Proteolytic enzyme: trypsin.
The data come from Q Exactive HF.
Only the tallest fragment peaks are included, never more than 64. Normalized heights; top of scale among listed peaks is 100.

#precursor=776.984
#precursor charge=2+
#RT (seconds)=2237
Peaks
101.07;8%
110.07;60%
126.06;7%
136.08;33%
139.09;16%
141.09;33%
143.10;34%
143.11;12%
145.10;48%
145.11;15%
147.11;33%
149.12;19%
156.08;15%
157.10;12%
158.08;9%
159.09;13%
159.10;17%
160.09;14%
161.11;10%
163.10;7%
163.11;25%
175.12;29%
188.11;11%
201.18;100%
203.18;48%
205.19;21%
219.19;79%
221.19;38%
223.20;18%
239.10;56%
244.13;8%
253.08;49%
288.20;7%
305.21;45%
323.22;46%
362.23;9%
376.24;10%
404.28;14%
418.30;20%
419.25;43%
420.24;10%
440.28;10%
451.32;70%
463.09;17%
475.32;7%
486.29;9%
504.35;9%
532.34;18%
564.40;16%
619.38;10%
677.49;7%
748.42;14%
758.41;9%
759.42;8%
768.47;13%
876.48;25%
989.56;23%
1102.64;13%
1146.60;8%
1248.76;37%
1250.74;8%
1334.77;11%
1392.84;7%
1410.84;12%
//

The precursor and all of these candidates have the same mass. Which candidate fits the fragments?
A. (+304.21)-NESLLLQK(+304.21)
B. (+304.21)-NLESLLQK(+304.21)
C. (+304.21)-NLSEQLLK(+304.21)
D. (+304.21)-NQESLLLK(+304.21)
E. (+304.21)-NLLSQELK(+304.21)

(+304.21)-NLSEQLLK(+304.21) (C).

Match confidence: 0.99
Fragment ions: 451.32 y1+ | 419.25 b1+ | 876.48 b5+ | 989.56 b6+ | 532.34 b2+ | 564.40 y2+ | 748.42 b4+ | 1102.64 b7+ | 768.47 precursor-NH3++ | 619.38 b3+ | 504.35 a2+ | 101.07 immonium Q | 677.49 y3+